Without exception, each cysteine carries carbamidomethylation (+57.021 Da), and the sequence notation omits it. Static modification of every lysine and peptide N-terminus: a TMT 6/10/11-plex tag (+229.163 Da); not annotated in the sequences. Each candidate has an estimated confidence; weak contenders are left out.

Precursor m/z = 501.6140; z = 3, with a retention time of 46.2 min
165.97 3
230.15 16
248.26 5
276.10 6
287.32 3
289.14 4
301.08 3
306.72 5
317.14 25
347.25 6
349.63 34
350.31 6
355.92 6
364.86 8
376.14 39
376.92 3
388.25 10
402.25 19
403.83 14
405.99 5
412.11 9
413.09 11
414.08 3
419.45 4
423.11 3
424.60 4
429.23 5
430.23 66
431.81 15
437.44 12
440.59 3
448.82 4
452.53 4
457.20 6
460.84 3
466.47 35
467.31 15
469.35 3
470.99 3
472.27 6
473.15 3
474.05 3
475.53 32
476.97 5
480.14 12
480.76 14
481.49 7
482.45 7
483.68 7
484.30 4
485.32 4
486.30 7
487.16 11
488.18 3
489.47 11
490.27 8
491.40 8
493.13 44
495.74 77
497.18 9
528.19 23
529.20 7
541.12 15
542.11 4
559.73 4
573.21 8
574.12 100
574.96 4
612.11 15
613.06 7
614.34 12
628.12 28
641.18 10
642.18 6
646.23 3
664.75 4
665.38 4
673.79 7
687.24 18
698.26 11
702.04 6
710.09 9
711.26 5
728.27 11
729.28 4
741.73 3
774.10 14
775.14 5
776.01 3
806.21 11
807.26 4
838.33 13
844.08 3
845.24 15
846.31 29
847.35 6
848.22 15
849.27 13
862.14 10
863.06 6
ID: VQALSYAQHTR
How sure: confident
Precursor error: -0.2 ppm; Cleavages seen: 8 of 10; Source protein: WD repeat and FYVE domain-containing protein 2 (Wdfy2, Q8BUB4); Position in protein: 245-255; Protein's organism: Mus musculus; Precursor neutral mass: 1501.820 Da
Peak annotations:
y2 276.10
a1 301.08
y9^3 349.63
y6^2 388.25
y3 413.09
y3 isotope 414.08
y7^2 431.81
b2 457.20
precursor-18^3 495.74
b3 528.19
b3 isotope 529.20
y4 541.12
y4 isotope 542.11
y5 612.11
y5 isotope 613.06
b9^2 614.34
b4 641.18
b5 728.27
b5 isotope 729.28
y7 862.14
y7 isotope 863.06

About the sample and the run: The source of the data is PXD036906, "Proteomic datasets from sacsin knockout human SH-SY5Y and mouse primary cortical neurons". Sample: Mus musculus. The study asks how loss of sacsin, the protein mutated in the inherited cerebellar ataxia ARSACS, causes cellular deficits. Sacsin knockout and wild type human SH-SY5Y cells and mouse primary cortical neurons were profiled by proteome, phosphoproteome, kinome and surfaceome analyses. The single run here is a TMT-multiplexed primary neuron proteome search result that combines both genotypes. The protein sample was treated with trypsin for digestion. Precursor fragmentation: CID. Fragment m/z values are accurate only to about 0.5.